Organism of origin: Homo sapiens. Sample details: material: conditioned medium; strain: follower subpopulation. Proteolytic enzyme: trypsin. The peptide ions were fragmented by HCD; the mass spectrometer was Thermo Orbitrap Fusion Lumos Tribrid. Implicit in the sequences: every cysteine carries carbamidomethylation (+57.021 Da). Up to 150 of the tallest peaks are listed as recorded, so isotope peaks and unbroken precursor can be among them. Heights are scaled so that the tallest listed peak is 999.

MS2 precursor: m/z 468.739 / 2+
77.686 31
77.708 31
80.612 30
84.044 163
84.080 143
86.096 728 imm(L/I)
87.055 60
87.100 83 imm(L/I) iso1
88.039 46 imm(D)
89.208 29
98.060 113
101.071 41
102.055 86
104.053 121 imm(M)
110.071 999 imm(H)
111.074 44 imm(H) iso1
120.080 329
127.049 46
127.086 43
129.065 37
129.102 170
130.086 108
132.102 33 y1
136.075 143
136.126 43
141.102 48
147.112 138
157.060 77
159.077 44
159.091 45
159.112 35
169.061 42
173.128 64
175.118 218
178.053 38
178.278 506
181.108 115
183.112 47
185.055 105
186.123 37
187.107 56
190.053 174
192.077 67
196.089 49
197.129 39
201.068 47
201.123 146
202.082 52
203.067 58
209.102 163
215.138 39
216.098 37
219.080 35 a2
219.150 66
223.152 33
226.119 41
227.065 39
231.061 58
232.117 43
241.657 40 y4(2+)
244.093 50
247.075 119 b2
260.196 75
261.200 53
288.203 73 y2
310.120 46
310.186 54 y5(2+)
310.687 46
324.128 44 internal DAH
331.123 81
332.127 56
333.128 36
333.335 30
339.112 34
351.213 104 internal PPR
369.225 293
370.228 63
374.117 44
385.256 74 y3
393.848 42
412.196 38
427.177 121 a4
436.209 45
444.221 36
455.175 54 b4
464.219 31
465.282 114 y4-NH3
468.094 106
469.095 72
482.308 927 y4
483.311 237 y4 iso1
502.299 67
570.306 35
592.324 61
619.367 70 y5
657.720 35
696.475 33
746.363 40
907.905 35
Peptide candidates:
#1 MDAHPPRL (99%)
Molecular formula: C40H65N13O11S
Intensity explained: 41%
Cleavages seen: 6 of 7
Specificity: one end was not made by the enzyme
Order not fixed by the main ion series: M1-D2